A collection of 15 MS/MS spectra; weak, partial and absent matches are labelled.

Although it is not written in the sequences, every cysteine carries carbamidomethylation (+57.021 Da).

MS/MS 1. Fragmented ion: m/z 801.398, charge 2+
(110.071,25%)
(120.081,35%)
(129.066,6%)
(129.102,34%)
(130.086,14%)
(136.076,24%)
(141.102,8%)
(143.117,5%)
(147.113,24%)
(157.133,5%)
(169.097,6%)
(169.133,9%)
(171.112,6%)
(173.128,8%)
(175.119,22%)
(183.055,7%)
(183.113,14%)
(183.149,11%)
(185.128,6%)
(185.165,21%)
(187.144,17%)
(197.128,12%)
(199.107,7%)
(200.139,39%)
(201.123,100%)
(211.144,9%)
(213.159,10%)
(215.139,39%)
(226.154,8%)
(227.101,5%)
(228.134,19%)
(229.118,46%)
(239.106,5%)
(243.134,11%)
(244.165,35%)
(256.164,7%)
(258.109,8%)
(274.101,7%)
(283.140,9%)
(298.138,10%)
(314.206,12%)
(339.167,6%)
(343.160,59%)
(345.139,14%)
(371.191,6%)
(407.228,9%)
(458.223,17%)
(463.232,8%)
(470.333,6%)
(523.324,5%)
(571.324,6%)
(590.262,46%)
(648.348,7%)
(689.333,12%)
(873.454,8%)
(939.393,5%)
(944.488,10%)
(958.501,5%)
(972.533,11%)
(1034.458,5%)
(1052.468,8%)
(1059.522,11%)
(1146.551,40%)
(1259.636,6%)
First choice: not identified
Observed mass: 1600.781 Da

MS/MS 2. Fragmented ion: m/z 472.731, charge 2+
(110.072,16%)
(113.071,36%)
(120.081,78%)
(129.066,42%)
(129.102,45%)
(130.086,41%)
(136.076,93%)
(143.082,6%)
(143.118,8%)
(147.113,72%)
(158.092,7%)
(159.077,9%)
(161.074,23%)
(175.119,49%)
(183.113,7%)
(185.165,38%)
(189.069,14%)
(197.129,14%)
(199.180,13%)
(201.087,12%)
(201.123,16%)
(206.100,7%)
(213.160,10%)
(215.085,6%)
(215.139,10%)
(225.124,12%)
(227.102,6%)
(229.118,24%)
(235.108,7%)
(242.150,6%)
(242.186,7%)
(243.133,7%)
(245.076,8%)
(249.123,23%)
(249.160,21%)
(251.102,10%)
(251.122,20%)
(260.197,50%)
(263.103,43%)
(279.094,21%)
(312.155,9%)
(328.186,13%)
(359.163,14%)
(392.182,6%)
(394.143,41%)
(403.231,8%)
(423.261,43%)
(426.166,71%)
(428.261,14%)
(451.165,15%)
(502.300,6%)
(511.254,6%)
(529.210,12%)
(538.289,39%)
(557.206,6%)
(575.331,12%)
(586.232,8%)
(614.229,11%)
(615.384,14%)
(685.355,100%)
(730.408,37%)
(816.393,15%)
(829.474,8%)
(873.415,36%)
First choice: unassigned
Observed mass: 943.447 Da

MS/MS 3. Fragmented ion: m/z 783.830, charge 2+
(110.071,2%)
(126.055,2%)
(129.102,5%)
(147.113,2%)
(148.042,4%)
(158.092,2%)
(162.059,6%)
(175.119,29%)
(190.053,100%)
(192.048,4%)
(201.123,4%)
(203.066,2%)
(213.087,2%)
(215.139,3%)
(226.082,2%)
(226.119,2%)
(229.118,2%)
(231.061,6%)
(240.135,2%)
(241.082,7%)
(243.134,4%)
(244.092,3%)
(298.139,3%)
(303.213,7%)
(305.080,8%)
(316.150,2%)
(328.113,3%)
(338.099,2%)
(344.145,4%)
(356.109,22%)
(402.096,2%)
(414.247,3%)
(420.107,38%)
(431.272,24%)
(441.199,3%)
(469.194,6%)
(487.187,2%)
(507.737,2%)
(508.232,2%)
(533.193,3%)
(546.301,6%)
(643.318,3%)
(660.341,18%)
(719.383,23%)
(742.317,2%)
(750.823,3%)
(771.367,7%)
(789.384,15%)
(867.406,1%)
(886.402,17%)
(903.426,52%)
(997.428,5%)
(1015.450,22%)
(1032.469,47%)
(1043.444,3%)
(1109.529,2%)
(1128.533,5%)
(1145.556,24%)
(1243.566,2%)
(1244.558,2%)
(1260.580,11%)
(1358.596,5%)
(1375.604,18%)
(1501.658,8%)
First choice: no peptide assigned
Observed mass: 1565.645 Da

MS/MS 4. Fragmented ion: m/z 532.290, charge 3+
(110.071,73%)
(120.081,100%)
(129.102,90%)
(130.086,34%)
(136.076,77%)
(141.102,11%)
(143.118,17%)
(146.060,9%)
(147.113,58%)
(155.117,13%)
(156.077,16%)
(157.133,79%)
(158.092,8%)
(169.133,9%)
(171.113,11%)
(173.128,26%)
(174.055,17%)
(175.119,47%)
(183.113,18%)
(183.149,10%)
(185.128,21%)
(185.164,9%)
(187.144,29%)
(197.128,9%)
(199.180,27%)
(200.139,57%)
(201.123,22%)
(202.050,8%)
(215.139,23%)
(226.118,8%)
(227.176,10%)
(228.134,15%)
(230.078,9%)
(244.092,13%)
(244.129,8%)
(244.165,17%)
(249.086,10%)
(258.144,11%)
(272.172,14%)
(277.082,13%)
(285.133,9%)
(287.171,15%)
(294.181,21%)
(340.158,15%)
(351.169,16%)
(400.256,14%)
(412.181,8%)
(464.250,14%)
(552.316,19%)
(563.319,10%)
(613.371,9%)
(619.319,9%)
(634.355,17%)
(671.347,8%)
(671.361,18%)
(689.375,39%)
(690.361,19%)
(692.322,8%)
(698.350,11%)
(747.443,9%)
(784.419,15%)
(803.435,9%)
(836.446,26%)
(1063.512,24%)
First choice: AIDQDKLLAYLGM(ox)K - more likely than not, 80%
Observed mass: 1593.848 Da
Peaks accounted for:
y1-H2O	129.10
y1-NH3	130.09
immonium Y	136.08
y1	147.11
a2	157.13
b2	185.13
y3-CH4SO	287.17
y3	351.17
y4-CH4SO	400.26
y4	464.25
y5-CH4SO	563.32
y6-CH4SO	634.36
y6	698.35
y7-CH4SO	747.44
b7	784.42

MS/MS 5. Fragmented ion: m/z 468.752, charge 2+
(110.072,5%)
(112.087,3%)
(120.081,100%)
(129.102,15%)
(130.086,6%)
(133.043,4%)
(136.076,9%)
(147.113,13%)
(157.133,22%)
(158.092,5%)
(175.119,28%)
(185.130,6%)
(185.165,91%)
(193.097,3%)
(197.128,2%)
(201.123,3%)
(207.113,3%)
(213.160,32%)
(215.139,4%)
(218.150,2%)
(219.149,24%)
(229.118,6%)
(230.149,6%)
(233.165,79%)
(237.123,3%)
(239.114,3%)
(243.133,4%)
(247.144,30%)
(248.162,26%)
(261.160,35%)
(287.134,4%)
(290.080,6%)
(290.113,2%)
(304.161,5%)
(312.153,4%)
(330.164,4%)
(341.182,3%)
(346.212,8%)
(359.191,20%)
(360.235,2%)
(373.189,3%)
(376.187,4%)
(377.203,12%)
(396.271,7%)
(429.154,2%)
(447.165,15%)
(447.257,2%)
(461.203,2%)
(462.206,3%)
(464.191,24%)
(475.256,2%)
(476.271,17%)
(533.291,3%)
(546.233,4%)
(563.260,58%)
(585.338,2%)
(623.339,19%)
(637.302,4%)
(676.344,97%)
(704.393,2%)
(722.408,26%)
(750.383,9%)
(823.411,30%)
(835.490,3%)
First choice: LFIVCER - almost certain, 98%
Mods: only the fixed ones; Monoisotopic mass: 935.4899 Da; Intensity explained: 64%; Observed mass: 935.489 Da
Peaks accounted for:
immonium R-NH3	112.09
immonium F	120.08
immonium C(cam)	133.04
y1-NH3	158.09
y1	175.12
IV-CO internal	185.17
IV internal	213.16
a2	233.17
b2	261.16
y2-NH3	287.13
CE internal	290.08
y2	304.16
y5-NH3++	330.16
IVC internal	373.19
y3-NH3	447.17
y3	464.19
y4-NH3	546.23
y4	563.26
y5	676.34
y6	823.41

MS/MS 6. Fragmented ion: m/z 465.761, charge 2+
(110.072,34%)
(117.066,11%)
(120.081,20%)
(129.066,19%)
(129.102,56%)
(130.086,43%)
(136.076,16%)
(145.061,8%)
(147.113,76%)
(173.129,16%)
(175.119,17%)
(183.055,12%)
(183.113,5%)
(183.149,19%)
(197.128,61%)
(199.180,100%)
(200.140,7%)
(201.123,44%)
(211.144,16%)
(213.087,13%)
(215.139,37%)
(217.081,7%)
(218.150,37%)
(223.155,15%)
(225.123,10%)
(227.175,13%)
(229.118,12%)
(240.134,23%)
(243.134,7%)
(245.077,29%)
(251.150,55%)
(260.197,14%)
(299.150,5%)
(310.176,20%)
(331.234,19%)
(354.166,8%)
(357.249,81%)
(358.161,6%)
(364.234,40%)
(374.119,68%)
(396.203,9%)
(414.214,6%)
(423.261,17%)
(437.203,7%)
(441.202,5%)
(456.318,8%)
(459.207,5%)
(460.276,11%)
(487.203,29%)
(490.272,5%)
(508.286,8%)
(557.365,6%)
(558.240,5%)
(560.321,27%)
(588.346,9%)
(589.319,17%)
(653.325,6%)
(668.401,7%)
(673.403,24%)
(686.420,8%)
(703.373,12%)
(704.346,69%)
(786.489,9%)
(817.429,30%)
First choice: LLDEEIAK - almost certain, 99%
Mods: none; Monoisotopic mass: 929.5070 Da; Intensity explained: 43%; Observed mass: 929.507 Da
Peaks accounted for:
y1-H2O	129.10
y1-NH3	130.09
y1	147.11
a2	199.18
y2-H2O	200.14
y2-NH3	201.12
y2	218.15
b2	227.18
y3	331.23
LDE internal	358.16
DEE internal	374.12
y4	460.28
LDEE internal	487.20
y5	589.32
y6	704.35
y7	817.43

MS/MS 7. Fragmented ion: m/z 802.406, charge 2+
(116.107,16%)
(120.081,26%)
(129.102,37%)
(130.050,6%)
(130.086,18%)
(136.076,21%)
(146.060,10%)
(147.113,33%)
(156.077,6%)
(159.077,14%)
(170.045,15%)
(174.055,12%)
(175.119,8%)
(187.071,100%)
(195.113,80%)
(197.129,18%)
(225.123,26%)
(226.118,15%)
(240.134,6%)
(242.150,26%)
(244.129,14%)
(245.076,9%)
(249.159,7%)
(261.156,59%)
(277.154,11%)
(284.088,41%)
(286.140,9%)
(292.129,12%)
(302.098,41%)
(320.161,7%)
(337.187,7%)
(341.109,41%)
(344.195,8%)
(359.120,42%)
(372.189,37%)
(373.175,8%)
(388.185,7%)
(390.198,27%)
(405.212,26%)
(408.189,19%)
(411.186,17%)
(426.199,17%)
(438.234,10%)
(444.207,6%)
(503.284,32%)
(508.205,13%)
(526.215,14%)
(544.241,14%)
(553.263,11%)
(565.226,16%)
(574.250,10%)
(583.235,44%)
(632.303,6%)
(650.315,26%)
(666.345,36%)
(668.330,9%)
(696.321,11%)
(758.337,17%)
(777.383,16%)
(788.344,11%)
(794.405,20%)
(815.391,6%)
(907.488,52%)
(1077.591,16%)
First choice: none found
Observed mass: 1602.797 Da

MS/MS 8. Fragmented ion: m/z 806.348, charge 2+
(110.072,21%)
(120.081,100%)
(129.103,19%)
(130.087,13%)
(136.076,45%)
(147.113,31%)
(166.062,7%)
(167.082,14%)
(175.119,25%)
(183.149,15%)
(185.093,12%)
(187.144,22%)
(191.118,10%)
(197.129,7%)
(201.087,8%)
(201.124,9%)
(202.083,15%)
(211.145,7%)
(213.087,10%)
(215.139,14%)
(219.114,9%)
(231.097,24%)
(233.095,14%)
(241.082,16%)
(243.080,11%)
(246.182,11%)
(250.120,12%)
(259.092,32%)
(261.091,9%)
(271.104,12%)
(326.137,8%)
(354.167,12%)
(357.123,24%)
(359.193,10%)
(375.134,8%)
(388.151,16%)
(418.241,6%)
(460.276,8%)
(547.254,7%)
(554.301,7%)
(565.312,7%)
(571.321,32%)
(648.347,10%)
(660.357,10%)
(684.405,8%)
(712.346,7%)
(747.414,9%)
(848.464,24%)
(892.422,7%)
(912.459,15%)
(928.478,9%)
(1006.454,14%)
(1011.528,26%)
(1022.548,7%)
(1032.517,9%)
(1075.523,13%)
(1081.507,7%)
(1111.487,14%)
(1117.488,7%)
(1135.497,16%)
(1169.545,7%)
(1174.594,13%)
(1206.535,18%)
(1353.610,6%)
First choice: no confident match
Observed mass: 1610.681 Da

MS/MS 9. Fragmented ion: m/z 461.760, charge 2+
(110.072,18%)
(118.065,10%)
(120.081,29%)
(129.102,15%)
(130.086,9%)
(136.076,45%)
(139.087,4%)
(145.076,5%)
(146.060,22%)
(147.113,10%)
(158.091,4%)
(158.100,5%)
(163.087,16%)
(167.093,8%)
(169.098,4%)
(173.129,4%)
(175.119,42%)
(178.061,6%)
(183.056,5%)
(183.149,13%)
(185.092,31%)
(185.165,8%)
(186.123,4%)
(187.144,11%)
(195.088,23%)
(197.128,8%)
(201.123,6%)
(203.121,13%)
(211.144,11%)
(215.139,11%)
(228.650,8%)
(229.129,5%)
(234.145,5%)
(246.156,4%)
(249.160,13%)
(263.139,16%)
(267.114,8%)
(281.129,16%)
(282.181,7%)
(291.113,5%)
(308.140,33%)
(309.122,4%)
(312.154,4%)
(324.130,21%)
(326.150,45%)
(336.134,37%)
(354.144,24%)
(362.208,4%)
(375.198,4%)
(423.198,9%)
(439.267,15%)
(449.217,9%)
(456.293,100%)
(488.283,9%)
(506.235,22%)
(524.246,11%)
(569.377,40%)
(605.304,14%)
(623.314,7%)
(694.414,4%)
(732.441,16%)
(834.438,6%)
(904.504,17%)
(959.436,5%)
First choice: unknown
Observed mass: 921.505 Da

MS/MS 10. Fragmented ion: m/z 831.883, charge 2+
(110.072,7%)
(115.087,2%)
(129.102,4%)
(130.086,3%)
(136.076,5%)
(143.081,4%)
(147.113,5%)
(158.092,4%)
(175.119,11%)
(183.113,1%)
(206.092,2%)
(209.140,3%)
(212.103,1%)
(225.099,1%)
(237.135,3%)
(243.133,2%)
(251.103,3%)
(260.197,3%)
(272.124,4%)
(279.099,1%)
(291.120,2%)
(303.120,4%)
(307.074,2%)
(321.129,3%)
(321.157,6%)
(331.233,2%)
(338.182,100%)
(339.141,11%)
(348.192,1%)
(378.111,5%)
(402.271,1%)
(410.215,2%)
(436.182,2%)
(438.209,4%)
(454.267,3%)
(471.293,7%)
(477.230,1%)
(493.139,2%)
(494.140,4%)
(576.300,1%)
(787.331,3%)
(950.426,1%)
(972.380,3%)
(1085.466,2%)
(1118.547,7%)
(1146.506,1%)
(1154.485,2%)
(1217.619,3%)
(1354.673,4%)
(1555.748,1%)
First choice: no confident match
Observed mass: 1661.751 Da

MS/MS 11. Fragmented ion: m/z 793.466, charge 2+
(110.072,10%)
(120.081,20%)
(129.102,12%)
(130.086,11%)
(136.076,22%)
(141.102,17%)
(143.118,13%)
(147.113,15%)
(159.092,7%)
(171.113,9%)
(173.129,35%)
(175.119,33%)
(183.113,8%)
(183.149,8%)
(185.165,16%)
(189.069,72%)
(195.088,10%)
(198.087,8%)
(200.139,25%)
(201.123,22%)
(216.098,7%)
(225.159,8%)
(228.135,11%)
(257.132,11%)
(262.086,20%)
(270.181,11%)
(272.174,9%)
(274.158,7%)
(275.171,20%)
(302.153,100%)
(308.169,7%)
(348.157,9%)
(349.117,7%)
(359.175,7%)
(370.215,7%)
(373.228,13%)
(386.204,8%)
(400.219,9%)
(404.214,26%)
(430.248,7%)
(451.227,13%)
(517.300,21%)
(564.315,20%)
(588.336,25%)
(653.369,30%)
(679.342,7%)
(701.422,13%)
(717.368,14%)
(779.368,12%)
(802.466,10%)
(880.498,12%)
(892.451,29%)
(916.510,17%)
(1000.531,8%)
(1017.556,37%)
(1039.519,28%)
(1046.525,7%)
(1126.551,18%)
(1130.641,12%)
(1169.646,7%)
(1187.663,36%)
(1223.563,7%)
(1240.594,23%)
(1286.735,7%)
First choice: unknown
Observed mass: 1584.917 Da

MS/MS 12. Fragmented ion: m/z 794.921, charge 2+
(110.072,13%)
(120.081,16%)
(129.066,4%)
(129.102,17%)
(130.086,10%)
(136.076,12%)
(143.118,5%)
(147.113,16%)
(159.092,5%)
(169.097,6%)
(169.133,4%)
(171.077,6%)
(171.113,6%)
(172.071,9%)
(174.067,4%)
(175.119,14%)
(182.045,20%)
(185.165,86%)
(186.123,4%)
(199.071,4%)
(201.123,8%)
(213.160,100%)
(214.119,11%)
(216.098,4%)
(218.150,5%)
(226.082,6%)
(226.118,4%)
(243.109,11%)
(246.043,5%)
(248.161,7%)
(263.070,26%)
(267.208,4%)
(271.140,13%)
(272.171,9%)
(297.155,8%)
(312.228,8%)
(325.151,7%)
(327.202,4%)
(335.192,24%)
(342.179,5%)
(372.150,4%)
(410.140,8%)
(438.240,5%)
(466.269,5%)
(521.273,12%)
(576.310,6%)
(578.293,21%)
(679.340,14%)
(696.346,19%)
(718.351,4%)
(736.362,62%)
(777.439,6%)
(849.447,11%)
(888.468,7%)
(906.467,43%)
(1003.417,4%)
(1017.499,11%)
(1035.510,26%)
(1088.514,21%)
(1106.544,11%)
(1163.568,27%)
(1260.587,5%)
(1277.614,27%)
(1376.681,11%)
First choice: VIVNGGWRSSRDSR - about even, 60%
Observed mass: 1587.827 Da
Peaks accounted for:
immonium W	159.09
y1	175.12
a2	185.17
b2	213.16
VNG internal	271.14
b3	312.23
IVN internal	327.20
b5-NH3	466.27
y9	1106.54
y10	1163.57
y11-NH3	1260.59
y11	1277.61
y12	1376.68

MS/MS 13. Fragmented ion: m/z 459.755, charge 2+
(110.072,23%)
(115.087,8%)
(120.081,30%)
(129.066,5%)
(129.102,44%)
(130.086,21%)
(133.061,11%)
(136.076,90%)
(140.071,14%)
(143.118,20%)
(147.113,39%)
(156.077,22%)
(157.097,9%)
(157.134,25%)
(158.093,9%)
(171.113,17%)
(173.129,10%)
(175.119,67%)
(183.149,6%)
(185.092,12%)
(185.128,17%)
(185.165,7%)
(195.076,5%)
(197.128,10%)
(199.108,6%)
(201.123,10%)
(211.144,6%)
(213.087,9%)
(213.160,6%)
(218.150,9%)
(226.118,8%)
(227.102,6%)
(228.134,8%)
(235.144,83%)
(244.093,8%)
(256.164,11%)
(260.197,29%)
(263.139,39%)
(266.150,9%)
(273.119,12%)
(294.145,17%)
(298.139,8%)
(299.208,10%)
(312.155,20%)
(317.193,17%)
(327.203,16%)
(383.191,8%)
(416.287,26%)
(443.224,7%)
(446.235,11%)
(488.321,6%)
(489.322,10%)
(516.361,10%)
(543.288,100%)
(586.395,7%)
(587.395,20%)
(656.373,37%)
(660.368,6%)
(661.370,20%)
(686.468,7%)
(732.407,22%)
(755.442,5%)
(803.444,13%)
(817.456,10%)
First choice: YVLPEAAR - highly likely, 95%
Mods: none; Monoisotopic mass: 917.4971 Da; Intensity explained: 39%; Observed mass: 917.495 Da
Peaks accounted for:
immonium Y	136.08
y1-NH3	158.09
y1	175.12
a2	235.14
b2	263.14
PEA internal	298.14
y3	317.19
y4	446.24
y5	543.29
y6	656.37
y7	755.44

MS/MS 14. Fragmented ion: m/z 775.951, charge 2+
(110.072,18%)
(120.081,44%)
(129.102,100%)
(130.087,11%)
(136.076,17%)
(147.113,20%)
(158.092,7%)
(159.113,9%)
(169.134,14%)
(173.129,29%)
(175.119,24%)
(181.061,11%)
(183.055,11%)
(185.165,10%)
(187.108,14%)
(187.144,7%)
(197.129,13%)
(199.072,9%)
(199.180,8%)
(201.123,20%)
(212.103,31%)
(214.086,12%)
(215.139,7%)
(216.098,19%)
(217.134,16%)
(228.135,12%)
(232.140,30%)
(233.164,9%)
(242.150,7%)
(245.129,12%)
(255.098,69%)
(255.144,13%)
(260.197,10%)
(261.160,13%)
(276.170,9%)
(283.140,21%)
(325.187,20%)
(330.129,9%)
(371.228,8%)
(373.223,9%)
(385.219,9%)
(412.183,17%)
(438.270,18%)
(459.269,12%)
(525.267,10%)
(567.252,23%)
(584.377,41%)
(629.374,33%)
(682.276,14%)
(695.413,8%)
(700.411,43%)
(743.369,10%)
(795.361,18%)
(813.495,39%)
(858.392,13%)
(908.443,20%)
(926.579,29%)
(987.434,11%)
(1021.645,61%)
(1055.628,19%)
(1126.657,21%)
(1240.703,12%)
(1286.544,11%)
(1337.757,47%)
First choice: no peptide assigned
Observed mass: 1549.887 Da

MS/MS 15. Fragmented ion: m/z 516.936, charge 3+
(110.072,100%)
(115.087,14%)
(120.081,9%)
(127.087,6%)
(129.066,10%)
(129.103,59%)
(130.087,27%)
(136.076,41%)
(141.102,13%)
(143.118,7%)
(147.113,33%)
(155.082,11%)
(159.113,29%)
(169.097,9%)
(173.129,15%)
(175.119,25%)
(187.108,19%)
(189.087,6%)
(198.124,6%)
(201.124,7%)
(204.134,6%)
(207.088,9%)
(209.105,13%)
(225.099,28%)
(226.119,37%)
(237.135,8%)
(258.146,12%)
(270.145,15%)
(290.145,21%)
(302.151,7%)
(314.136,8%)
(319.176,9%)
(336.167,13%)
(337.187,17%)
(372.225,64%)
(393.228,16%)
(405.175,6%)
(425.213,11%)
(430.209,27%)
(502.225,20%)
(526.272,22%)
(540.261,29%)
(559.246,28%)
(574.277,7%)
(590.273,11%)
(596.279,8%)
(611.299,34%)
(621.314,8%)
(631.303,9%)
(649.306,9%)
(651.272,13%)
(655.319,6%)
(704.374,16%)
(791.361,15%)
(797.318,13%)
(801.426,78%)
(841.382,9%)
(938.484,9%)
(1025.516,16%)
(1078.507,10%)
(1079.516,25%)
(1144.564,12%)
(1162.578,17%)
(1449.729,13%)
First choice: not identified
Observed mass: 1547.786 Da

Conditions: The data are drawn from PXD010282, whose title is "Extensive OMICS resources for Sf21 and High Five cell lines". The study's record names Spodoptera frugiperda and Trichoplusia ni. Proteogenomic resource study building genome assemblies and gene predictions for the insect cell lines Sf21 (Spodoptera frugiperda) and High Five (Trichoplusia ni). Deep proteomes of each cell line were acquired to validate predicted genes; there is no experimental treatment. enzyme=trypsin. Where isotope peaks gave a fragment's charge, it was converted to its singly charged m/z.